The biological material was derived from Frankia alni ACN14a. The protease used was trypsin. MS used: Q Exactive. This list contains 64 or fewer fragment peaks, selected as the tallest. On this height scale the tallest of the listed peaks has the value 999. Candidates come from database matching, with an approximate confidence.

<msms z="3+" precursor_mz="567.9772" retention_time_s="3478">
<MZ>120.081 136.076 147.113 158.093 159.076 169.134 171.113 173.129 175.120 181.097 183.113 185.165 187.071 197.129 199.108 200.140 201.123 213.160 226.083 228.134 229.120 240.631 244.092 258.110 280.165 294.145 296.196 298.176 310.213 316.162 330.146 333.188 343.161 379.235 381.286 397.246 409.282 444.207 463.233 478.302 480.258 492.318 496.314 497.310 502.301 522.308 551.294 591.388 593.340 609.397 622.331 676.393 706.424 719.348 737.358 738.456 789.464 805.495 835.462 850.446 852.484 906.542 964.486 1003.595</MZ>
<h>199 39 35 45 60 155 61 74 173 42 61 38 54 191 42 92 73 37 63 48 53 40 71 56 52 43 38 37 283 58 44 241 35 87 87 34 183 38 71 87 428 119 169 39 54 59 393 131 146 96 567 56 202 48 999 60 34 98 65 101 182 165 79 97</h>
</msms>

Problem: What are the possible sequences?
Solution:
* PVLVSLENIDAAFGTR - near certain

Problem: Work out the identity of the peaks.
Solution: 175.120 -> y1, 333.188 -> y3, 480.258 -> y4, 240.631 -> y4^2, 551.294 -> y5, 622.331 -> y6, 737.358 -> y7, 850.446 -> y8, 964.486 -> y9, 197.129 -> b2, 310.213 -> b3, 409.282 -> b4, 496.314 -> b5, 609.397 -> b6, 852.484 -> b8, 158.093 -> y1-NH3, 316.162 -> y3-NH3, 463.233 -> y4-NH3, 719.348 -> y7-H2O, 478.302 -> b5-H2O, 591.388 -> b6-H2O, 835.462 -> b8-NH3, 169.134 -> a2, 381.286 -> a4, 159.076 -> GT internal, 173.129 -> SL-CO internal, 183.113 -> SL-H2O internal, 185.165 -> VL-CO internal, 187.071 -> DA internal, 200.140 -> NI-CO internal, 201.123 -> SL internal, 213.160 -> VL internal, 226.083 -> EN-H2O internal, 228.134 -> NI internal, 229.120 -> ID internal, 244.092 -> EN internal, 258.110 -> DAA internal, 343.161 -> NID internal, 444.207 -> SLEN internal, 120.081 -> immonium F

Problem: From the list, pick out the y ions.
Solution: y1, y3, y4, y5, y6, y7, y8 and y9.

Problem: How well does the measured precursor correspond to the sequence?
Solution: A theoretical m/z of 567.9772 puts the error at 0.0 ppm.

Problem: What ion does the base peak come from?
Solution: Assignment for m/z 737.358: y7, i.e. the last 7 residues (DAAFGTR), charge 1+.